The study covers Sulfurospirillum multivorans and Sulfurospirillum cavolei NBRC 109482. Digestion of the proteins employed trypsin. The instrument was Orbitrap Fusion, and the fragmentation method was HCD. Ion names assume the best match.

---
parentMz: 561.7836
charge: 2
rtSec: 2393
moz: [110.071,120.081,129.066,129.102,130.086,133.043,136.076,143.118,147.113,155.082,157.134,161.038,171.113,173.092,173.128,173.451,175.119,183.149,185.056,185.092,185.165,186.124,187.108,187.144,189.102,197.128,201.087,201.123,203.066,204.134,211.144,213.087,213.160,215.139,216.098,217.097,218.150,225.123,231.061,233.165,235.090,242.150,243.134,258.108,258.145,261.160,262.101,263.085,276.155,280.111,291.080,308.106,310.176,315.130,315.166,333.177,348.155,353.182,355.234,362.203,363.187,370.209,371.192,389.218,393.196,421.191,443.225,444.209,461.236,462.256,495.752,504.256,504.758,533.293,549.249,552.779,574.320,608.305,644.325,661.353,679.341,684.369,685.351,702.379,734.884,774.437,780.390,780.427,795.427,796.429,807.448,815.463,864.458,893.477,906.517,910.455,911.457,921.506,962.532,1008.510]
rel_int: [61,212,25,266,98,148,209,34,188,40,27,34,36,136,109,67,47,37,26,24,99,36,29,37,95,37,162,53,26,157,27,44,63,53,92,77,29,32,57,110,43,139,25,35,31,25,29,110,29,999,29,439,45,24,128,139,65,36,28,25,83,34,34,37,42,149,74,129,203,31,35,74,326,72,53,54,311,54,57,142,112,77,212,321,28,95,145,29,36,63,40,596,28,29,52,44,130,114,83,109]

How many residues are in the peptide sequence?
It contains 9 residues.

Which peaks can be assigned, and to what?
147.113: y(1); 204.134: y(2); 333.177: y(3); 461.236: y(4); 574.320: y(5); 702.379: y(6); 815.463: y(7); 962.532: y(8); 308.106: b(2); 421.191: b(3); 549.249: b(4); 129.102: y(1)-H2O; 130.086: y(1)-NH3; 186.124: y(2)-H2O; 187.108: y(2)-NH3; 315.166: y(3)-H2O; 443.225: y(4)-H2O; 444.209: y(4)-NH3; 684.369: y(6)-H2O; 685.351: y(6)-NH3; 644.325: b(5)-H2O; 133.043: a(1); 280.111: a(2); 393.196: a(3); 552.779: precursor-H2O^2; 233.165: internal FI-CO; 242.150: internal IQ; 258.108: internal QE; 261.160: internal FI; 315.130: internal QEG; 353.182: internal IQE-H2O; 355.234: internal IQI; 370.209: internal QIQ; 371.192: internal IQE; 389.218: internal FIQ; 120.081: Imm-F

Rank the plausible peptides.
C(+57.02)FIQIQEGK
Match confidence: near certain
Alternative assignments: none found
Probable second peptide in the scan: DDLTAFNAEK (2+, m/z 562.27): 231.061: b(2); 276.155: y(2); 608.305: y(5); 679.341: y(6); 780.390: y(7); 893.477: y(8)